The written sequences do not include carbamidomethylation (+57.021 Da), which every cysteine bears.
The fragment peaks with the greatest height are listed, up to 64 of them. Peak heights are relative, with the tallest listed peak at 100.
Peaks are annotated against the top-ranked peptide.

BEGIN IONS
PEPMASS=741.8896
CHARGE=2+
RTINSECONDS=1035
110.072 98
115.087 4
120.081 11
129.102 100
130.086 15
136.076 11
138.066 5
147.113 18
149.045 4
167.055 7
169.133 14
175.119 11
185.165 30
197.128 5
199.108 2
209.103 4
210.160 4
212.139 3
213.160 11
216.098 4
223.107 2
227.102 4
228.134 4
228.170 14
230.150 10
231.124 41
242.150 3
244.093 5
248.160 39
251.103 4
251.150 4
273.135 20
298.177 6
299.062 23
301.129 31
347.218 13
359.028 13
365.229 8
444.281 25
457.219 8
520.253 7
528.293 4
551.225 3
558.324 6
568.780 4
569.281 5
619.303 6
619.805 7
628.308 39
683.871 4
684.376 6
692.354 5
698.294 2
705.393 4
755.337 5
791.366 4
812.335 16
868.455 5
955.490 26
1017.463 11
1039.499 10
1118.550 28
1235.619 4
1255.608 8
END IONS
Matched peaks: 110.072 H immonium, 120.081 F immonium, 129.102 y1-H2O, 130.086 y1-NH3, 136.076 Y immonium, 147.113 y1, 169.133 PV-CO internal, 197.128 PV internal, 210.160 b2-H2O, 223.107 YS-CO internal, 228.170 b2, 230.150 y2-H2O, 248.160 y2, 251.103 YS internal, 273.135 HY-CO internal, 298.177 PVT internal, 301.129 HY internal, 347.218 b3-H2O, 365.229 b3, 444.281 y4, 520.253 b8^2+, 528.293 b4, 551.225 HYSY internal, 558.324 y5, 568.780 b9^2+, 569.281 b9^2+ isotope, 619.303 y10-H2O^2+, 619.805 y10-H2O^2+ isotope, 628.308 y10^2+, 692.354 y11^2+, 705.393 y6, 868.455 y7, 955.490 y8, 1039.499 b8, 1118.550 y9, 1235.619 b10, 1255.608 y10
Top candidate: VKHYSYFNPVTK, 99%
Modifications: none; Error: -1.4 ppm; Share of listed intensity explained: 72%; Cleavages seen: 11 of 11; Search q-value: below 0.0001; Protein: Amino acid biosynthesis aminotransferase (VSAL_II0789, B6ES58); Location: 141-152; Species: Aliivibrio salmonicida; Observed mass: 1481.765 Da

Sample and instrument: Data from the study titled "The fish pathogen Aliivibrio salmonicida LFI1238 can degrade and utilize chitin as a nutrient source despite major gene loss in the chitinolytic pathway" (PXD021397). The sample under study is from Aliivibrio salmonicida LFI1238. Recorded for this sample: strain: LFI1238; medium: minimal medium with 1% beta-chitin as sole carbon source; time: mid-exponential phase. The proteins had been digested by trypsin. Setup: Q Exactive, HCD.